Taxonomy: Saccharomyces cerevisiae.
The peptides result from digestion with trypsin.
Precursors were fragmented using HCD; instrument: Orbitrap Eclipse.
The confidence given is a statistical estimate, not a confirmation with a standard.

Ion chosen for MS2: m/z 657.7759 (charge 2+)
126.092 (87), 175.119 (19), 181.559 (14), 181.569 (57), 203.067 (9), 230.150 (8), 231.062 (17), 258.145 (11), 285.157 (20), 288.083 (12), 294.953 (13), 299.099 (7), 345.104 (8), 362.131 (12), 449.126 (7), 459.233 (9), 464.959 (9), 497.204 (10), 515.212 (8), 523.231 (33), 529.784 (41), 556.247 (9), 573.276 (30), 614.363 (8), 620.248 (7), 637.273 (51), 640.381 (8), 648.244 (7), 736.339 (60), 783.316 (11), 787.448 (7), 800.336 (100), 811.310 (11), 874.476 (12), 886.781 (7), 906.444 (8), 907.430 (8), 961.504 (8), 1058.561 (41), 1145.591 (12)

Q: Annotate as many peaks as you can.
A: 175.119 = y1 +R, 523.231 = y4 +SM(ox)N, 637.273 = y5 +N, 800.336 = y6 +Y, 231.062 = b2 +DD, 288.083 = b3 +G, 345.104 = b4 +G, 515.212 = b5 +K(ac), 459.233 = y4-CH4SO, 573.276 = y5-CH4SO, 620.248 = y5-NH3, 736.339 = y6-CH4SO, 783.316 = y6-NH3, 906.444 = y7-CH4SO, 497.204 = b5-H2O, 203.067 = a2, 285.157 = internal GGK(ac), 126.092 = immonium K(ac)-NH3

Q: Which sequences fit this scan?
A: DDGGK(ac)YNSM(ox)NR
Posterior probability: 0.99
Competing matches: none found